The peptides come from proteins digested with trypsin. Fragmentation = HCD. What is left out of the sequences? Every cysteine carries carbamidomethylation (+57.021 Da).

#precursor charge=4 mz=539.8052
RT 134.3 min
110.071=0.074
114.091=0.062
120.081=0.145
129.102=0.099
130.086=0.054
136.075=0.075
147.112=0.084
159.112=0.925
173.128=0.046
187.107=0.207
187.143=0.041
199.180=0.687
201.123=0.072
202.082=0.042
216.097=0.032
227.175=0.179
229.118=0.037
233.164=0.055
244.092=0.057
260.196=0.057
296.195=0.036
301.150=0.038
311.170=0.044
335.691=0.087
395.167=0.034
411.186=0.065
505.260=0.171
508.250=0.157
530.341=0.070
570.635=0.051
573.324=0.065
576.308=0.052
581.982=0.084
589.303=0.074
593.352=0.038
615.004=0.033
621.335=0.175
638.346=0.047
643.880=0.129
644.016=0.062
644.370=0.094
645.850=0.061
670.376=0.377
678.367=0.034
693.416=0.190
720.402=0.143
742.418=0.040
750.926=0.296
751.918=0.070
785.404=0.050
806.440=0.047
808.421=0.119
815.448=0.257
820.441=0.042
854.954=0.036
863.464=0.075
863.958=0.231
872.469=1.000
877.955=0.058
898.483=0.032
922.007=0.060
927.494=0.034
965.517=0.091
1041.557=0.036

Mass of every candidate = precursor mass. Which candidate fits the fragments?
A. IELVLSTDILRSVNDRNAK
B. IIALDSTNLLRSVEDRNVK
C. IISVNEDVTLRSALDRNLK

(C)
The number of matched b and y ions is 1 for A, 4 for B and 15 for C.

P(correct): 99%
Interpreted peaks: 129.102 [y1-H2O]; 130.086 [y1-NH3]; 147.112 [y1]; 159.112 [SV-CO internal]; 173.128 [IS-CO internal]; 187.107 [SV internal]; 199.180 [a2]; 201.123 [IS internal]; 216.097 [NE-CO internal]; 227.175 [b2]; 229.118 [LD internal]; 244.092 [NE internal]; 260.196 [y2]; 296.195 [b3-H2O]; 301.150 [SVN internal]; 530.341 [y4]; 581.982 [y15^3]; 593.352 [y10^2]; 615.004 [y16^3]; 638.346 [b6-H2O]; 643.880 [y11^2]; 644.016 [y17^3]; 693.416 [y12^2]; 742.418 [y13-NH3^2]; 750.926 [y13^2]; 806.440 [y14-H2O^2]; 815.448 [y14^2]; 863.464 [y15-H2O^2]; 863.958 [y15-NH3^2]; 872.469 [y15^2]; 922.007 [y16^2]; 965.517 [y17^2]
Looks chimeric with: HEQILVLDPPTDLK (3+, m/z 539.97): 395.167 [b3]; 508.250 [b4]; 573.324 [y5]; 621.335 [b5]; 670.376 [y6]; 720.402 [b6]; 785.404 [y7]; 898.483 [y8]